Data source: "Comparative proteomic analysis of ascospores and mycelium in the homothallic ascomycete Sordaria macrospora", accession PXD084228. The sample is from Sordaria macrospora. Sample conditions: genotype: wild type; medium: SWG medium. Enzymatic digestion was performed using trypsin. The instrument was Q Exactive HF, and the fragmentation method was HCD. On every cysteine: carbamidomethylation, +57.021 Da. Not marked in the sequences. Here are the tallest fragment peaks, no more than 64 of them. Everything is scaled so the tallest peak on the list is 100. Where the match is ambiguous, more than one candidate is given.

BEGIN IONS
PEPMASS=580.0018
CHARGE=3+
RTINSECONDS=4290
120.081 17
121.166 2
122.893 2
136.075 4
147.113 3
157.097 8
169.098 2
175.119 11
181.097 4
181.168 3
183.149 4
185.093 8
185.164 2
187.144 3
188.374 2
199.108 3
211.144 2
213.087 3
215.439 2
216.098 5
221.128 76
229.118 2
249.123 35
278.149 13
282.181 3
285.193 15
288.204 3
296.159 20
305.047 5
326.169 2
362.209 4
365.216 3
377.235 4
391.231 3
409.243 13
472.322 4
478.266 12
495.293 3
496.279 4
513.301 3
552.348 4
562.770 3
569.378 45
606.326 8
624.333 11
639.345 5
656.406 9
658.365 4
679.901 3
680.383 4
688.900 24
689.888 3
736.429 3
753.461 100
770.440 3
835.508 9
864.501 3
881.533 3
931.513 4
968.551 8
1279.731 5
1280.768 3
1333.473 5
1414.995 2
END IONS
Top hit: TFLPPTLSQPSPALLR
Probability correct: 99%
PTMs: none
Elemental formula: C81H132N20O22
Matched intensity: 83%
Cleavages seen: 11 of 15
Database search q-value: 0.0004
Protein: phosphoserine transaminase (SMACR_04494, A0A8S9A163)
Residues: 264-279
Fragment annotation:
imm(F)	120.081
internal PS-CO	157.097
internal PA	169.098
y1	175.119
internal PT-H2O	181.097
internal LP-CO	183.149
internal PS	185.093
internal PT	199.108
internal LP	211.144
internal SQ	216.098
a2	221.128
b2	249.123
internal PPT-H2O	278.149
internal PAL	282.181
y5++	285.193
y2	288.204
internal PPT	296.159
b3	362.209
y7++	377.235
internal LPPT	409.243
y4	472.322
internal PPTLS	496.279
y5-NH3	552.348
y5	569.378
internal PPTLSQ	624.333
b6-H2O	639.345
y6	656.406
y13-H2O++	679.901
y13-NH3++	680.383
y13++	688.900
y7-NH3	736.429
y7	753.461
b7	770.440
y8-NH3	864.501
y8	881.533
y9	968.551
y12	1279.731